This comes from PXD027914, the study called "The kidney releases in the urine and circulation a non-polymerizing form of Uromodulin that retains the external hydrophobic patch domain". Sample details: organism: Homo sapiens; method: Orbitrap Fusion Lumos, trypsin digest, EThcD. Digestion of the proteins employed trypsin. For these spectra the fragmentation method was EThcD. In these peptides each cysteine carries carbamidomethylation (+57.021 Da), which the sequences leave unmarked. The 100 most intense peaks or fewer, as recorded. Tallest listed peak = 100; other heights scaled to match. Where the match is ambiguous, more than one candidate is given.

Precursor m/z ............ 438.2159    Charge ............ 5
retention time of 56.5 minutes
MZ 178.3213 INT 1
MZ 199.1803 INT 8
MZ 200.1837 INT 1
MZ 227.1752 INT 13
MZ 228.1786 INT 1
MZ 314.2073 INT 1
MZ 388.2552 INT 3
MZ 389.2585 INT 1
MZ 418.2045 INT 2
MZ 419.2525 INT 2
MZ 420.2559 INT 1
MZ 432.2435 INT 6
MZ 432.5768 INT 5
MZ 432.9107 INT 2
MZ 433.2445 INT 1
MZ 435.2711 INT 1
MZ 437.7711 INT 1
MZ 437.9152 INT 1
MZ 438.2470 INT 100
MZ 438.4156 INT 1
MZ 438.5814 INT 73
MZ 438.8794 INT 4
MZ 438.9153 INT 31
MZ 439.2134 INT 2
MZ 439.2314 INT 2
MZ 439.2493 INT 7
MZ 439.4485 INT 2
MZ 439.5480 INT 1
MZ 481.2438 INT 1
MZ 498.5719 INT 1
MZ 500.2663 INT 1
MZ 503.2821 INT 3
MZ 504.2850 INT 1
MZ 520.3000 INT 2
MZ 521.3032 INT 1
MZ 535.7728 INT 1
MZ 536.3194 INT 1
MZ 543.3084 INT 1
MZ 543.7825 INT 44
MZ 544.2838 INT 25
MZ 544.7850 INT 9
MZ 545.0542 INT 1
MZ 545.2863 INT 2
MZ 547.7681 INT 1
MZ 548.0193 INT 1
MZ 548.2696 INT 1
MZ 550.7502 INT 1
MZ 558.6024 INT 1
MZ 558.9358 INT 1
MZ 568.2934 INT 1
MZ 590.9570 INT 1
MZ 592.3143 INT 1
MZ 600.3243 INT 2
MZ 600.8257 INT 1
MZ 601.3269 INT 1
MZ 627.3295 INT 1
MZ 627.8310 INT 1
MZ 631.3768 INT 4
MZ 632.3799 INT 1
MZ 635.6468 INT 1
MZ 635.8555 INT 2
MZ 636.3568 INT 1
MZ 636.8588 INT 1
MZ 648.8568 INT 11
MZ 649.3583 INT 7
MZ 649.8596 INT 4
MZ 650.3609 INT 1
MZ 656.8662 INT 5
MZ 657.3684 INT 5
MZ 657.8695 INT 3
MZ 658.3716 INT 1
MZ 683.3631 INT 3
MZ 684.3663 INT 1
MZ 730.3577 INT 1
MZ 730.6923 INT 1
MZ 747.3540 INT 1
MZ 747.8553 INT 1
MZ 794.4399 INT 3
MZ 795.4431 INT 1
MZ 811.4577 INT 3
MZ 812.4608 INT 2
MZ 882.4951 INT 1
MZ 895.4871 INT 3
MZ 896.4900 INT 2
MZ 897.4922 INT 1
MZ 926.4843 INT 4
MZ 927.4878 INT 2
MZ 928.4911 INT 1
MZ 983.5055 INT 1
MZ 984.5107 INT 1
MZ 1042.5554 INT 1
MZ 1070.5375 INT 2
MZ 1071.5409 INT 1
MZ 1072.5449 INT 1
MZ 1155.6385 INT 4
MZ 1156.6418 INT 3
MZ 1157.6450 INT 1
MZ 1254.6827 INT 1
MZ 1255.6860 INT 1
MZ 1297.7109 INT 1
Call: EHSDKPLHDISYAYLGDAR
Match confidence: 90%
Elemental formula: C96H143N27O32 | Calculated monoisotopic mass: 2186.0392 Da | Error: +1.8 ppm | Bonds covered: 6 of 18 | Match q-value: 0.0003 | Measured neutral mass: 2186.043 Da
Peak labels: y4 (418.2045) | c8(2+) (481.2438) | b13(3+) (498.5719) | c14(3+) (558.6024) | c14(3+) isotope (558.9358) | z15(3+) (568.2934) | z17(3+) (635.6468) | b13(2+) (747.3540) | b13(2+) isotope (747.8553)